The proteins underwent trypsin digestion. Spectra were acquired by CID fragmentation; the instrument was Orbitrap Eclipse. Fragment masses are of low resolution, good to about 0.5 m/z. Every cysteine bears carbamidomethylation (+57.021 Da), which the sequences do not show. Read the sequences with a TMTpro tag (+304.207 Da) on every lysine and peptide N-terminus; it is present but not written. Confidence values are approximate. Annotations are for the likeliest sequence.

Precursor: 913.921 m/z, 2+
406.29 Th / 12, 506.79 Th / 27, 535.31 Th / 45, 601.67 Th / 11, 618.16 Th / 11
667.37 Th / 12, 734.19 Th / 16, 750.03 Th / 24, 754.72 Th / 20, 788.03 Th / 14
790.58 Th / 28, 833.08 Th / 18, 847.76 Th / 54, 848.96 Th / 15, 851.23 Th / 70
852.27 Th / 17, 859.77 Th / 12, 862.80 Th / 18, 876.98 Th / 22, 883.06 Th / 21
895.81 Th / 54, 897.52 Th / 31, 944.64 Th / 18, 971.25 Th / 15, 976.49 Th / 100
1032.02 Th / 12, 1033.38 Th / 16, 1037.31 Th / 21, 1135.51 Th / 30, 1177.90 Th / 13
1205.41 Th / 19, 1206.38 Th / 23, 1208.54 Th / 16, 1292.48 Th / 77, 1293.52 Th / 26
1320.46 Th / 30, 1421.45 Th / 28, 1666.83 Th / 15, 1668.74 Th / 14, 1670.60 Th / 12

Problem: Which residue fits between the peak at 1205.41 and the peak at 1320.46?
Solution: A gap of 115.05 fits aspartate (D), residue mass 115.03.

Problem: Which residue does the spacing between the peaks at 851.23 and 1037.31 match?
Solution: The gap equals 186.08 and corresponds to tryptophan (W), which has a residue mass of 186.08.

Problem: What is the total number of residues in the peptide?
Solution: The peptide is 14 residues long.

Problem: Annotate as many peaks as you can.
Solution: 750.03 -> y7 | 851.23 -> y8 | 1037.31 -> y9 | 1292.48 -> y12 | 406.29 -> b1 | 535.31 -> b2 | 976.49 -> b6 | 1205.41 -> b8 | 1320.46 -> b9 | 1421.45 -> y13 or b10 | 852.27 -> y8 M+1 | 1293.52 -> y12 M+1

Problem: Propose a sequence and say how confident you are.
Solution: TEPSAWTQDTGDTN 99%

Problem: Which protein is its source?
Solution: Protein LYRIC (Mtdh, Q80WJ7), residues 314 to 327.

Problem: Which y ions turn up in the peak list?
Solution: y7, y8, y9 and y12.

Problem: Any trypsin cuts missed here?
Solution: Missed cleavages: none.